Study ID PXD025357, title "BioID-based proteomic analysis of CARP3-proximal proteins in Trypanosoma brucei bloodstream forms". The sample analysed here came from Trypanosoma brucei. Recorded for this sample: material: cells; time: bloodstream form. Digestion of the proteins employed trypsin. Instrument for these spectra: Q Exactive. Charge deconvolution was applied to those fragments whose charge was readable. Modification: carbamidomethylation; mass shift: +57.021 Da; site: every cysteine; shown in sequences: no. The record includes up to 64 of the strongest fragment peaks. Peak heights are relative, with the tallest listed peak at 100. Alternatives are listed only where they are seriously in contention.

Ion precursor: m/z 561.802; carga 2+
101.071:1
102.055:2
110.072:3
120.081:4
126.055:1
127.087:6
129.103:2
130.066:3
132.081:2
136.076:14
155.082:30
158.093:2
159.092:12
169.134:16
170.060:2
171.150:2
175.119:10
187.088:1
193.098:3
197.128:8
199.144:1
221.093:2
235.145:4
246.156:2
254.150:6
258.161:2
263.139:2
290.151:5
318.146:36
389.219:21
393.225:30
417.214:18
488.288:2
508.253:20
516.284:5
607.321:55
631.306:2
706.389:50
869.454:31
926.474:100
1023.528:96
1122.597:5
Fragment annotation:
y1 175.119
y2 246.156
y3 393.225
y4 508.253
y5 607.321
y6 706.389
y7 869.454
y8 926.474
y9 1023.528
b2 197.128
b3 254.150
b4 417.214
b5 516.284
y1-NH3 158.093
a2 169.134
a4 389.219
a5 488.288
precursor 1122.597
internal PG-CO 127.087
internal PG 155.082
internal VV-CO 171.150
internal GY-CO 193.098
internal VV 199.144
internal GY 221.093
internal YV-CO 235.145
internal YV 263.139
internal PGY 318.146
internal PGYVVD 631.306
Imm-F 120.081
Imm-Y 136.076
Leading candidate: VPGYVVDFAR
Chance of being right: 99%
Elemental formula: C53H79N13O14 | Matched intensity: 94% | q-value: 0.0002